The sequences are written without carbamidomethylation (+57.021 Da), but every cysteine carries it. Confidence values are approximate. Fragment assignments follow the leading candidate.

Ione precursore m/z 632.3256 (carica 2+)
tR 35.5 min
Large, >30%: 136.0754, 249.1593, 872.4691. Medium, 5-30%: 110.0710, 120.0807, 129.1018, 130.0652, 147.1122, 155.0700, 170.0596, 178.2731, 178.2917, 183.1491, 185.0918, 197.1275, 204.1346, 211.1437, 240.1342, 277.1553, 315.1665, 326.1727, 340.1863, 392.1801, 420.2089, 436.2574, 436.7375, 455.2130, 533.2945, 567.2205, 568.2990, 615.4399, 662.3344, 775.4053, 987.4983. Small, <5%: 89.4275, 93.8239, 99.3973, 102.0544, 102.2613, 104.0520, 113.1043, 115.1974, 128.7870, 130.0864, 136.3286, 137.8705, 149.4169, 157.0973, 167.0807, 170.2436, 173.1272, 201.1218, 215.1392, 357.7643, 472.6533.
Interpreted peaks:
ion	m/z
y1	147.1122
y2	204.1346
y4	420.2089
y5	533.2945
y6	662.3344
y7	775.4053
y8	872.4691
y8++	436.7375
y9	987.4983
b2	277.1553
b3	392.1801
y1-H2O	129.1018
y1-NH3	130.0864
y3-H2O	315.1665
a2	249.1593
internal LS-CO	173.1272
internal PL-CO	183.1491
internal LS	201.1218
internal PL	211.1437
internal LDP	326.1727
internal PLE	340.1863
internal DPLE	455.2130
Imm-E	102.0544
Imm-Y	136.0754
Proposed peptide: YLDPLELSEGK
Reliability: 99%
Precursor mass error: -2.2 ppm; Bonds covered: 8 of 10; Source protein: Basal cell adhesion molecule (BCAM, P50895); Protein positions: 360-370; Neutral mass: 1262.637 Da; Order not fixed by the main ion series: Y1-L2, S8-E9

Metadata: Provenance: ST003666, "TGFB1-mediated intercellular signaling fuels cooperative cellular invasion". In terms of species, the sample is from Homo sapiens. Peptides were produced with trypsin as the protease. Mass spectrometer: Thermo Orbitrap Fusion Lumos Tribrid. Fragmentation method: HCD.